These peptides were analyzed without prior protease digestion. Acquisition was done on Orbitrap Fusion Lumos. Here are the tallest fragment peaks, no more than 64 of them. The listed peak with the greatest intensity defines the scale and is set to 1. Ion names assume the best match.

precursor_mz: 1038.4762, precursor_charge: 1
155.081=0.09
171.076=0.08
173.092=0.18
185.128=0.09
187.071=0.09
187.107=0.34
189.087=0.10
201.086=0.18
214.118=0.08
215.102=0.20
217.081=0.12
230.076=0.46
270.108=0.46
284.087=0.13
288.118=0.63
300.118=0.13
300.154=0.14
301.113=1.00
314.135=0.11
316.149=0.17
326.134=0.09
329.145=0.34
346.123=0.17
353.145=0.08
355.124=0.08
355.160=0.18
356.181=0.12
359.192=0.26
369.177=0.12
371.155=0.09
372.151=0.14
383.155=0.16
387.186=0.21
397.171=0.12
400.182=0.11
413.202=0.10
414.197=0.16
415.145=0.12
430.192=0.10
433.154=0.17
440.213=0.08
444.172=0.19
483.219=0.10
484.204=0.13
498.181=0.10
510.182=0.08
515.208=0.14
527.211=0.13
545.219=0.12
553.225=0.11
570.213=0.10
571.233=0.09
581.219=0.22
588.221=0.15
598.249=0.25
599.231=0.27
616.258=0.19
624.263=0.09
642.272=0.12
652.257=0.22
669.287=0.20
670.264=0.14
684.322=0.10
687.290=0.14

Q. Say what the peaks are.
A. {"b2 +AT": 173.092, "b3 +D": 288.118, "b4 +V": 387.186, "b6 +ND": 616.258, "b7 +A": 687.290, "b5-H2O": 483.219, "b5-NH3": 484.204, "b6-H2O": 598.249, "b6-NH3": 599.231, "b7-H2O": 669.287, "b7-NH3": 670.264, "a4": 359.192, "int(DAL)": 300.154, "int(NDA)": 301.113, "int(TDV)": 316.149, "int(DVN)": 329.145, "int(VNDA)": 400.182, "int(NDAL)": 414.197, "int(TDVN)": 430.192, "int(DVND)": 444.172}

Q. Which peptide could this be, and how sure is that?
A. ATDVNDALGY
ID confidence: 99%

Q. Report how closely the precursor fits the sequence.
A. Theory gives m/z 1038.4738; the error is then +2.3 ppm.